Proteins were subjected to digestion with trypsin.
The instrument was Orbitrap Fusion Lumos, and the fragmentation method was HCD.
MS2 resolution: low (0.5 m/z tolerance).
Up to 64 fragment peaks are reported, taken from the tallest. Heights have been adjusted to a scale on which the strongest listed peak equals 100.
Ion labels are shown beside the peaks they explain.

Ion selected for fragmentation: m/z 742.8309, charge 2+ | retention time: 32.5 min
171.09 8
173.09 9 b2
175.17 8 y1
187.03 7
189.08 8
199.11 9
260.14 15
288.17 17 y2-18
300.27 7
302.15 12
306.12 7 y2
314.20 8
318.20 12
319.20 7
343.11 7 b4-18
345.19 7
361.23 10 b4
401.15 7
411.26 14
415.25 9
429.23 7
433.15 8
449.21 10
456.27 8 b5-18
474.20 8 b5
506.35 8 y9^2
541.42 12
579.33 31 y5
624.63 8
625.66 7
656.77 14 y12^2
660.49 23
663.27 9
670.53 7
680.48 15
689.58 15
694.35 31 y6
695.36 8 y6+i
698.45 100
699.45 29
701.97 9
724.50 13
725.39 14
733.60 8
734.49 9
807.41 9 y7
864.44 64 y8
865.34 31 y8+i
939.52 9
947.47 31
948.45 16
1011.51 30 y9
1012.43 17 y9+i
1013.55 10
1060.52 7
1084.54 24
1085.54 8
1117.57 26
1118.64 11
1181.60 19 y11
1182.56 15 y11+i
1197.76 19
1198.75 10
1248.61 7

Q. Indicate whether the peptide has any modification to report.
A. Yes (oxidation on M6).

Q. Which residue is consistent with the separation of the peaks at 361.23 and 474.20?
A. The gap comes to 112.97. The residue that fits is leucine or isoleucine (L/I), residue mass 113.08.

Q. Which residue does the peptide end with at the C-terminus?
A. That is arginine (R).

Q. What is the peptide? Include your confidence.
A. TAMGLM[+15.9949]GLDSGEMR
Posterior probability: 99%

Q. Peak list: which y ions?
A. y1, y2, y5, y6, y7, y8, y9, y11 and y12.

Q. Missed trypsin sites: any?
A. Count: 0.

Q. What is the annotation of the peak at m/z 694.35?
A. What appears at m/z 694.35 is y6, namely the last 6 residues (DSGEMR), charge 1+.

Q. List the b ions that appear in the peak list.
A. b2, b4 and b5.